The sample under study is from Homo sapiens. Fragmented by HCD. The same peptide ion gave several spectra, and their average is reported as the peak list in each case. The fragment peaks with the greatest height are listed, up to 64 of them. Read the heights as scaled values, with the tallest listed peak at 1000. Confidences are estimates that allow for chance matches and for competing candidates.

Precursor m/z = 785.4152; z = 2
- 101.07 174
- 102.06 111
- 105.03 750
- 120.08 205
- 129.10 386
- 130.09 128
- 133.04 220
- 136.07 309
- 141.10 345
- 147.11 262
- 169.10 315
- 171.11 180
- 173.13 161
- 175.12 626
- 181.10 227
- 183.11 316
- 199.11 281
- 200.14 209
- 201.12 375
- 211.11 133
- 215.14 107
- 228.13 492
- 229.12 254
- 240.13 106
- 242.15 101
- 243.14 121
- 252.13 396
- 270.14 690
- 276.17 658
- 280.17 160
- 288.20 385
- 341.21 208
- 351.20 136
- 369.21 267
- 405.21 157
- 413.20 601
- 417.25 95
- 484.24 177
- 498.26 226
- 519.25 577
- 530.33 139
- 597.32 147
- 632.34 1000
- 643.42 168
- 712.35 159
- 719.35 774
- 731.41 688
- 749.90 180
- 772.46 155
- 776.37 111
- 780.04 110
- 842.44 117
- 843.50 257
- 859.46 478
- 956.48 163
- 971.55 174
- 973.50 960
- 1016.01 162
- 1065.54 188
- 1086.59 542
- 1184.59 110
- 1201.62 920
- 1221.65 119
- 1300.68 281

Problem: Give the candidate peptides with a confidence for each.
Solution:
  APTVDLNQVLNETR: 0.99

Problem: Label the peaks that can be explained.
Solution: y1 = 175.12 | y2 = 276.17 | y3 = 405.21 | y4 = 519.25 | y5 = 632.34 | y6 = 731.41 | y7 = 859.46 | y8 = 973.50 | y9 = 1086.59 | y10 = 1201.62 | y11 = 1300.68 | y13²⁺ = 749.90 | b2 = 169.10 | b3 = 270.14 | b4 = 369.21 | b5 = 484.24 | b6 = 597.32 | y7-NH3 = 842.44 | y8-NH3 = 956.48 | y10-NH3 = 1184.59 | b3-H2O = 252.13 | b4-H2O = 351.20 | a2 = 141.10 | a3 = 242.15 | a4 = 341.21 | int. PT-CO = 171.11 | int. TV-CO = 173.13 | int. PT-H2O = 181.10 | int. TV-H2O = 183.11 | int. PT = 199.11 | int. LN-CO = 200.14 | int. TV = 201.12 | int. LN = 228.13 | int. DL = 229.12 | int. PTVD = 413.20 | imm. Q = 101.07 | imm. E = 102.06

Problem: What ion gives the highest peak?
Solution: m/z 632.34 corresponds to y5, i.e. the last 5 residues (LNETR), charge 1+.

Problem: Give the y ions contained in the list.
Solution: y1, y2, y3, y4, y5, y6, y7, y8, y9, y10, y11 and y13.

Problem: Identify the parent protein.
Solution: Keratin, type I cuticular Ha4 (KRT34, O76011), residues 216 to 229; number of other genes with the same peptide: 1.

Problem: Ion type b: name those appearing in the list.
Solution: b2, b3, b4, b5 and b6.